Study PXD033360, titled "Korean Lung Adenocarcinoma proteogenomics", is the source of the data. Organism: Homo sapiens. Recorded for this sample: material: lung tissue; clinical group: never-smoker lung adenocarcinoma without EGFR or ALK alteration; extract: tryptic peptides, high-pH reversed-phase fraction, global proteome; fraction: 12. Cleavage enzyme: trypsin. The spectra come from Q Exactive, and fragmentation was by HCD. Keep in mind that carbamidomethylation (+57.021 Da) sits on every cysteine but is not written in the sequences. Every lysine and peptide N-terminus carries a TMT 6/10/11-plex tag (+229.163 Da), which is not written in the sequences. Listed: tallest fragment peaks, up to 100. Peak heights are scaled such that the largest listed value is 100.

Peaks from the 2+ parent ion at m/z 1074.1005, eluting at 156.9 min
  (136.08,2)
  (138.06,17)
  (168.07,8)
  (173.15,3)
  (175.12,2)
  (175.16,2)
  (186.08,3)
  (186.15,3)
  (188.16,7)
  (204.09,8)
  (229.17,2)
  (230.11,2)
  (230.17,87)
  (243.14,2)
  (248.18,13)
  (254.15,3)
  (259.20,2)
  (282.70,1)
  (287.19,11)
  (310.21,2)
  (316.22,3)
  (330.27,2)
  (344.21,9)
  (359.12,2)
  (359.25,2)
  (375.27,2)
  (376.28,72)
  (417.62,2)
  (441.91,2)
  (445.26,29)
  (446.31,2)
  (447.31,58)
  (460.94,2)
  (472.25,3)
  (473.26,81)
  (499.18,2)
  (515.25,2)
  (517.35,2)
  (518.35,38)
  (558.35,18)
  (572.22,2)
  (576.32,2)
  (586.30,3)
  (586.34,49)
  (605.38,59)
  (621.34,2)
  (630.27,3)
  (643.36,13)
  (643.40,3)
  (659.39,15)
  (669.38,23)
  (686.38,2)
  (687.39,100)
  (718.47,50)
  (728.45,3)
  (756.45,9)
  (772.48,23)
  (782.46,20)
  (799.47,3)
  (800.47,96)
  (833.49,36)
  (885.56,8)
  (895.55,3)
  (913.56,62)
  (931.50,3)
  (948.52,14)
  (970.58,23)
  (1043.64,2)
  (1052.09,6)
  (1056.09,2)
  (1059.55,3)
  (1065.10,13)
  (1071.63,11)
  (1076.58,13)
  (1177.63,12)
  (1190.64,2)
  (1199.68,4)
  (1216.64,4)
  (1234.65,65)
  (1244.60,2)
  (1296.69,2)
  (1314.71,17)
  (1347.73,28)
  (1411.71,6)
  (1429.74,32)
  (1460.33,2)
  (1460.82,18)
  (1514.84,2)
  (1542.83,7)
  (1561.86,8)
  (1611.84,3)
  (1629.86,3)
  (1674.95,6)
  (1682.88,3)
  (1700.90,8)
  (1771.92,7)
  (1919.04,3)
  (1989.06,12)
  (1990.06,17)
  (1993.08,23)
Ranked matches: {"GGELTLLGTQDDISAAK": "very high"}
PTMs: only the fixed ones
Theoretical neutral mass: 2146.1887 Da
Share of listed intensity explained: 86%
Cleavages seen: 16 of 16
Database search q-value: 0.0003
Measured neutral mass: 2146.186 Da
What each peak is: 687.39 b5, 800.47 b6, 230.17 intact tag, 473.26 b3, 376.28 y1, 1234.65 y10, 913.56 b7, 605.38 y4, 447.31 y2, 718.47 y5, 586.34 b4, 518.35 y3, 833.49 y6, 1429.74 b12, 445.26 a3, 1347.73 y11, 669.38 b5-H2O, 970.58 b8, 772.48 a6, 782.46 b6-H2O, 1460.82 y12, 558.35 a4, 1314.71 b11, 659.39 a5, 948.52 y7, 1065.10 precursor-H2O^2, 1076.58 y8, 1177.63 y9, 287.19 b1, 1071.63 b9, 344.21 b2, 885.56 a7, 1561.86 y13, 1700.90 b15, 1771.92 b16, 1542.83 b13, 1674.95 y14, 1216.64 y10-H2O, 1199.68 b10, 1611.84 b14-H2O, 316.22 a2, 895.55 b7-H2O, 1629.86 b14, 1682.88 b15-H2O, 1059.55 y8-NH3, 931.50 y7-NH3, 1043.64 a9, 1296.69 b11-H2O, 1514.84 a13, 359.12 int. QDD, 259.20 a1, 359.25 y1-NH3, 230.11 int. TQ, 243.14 int. EL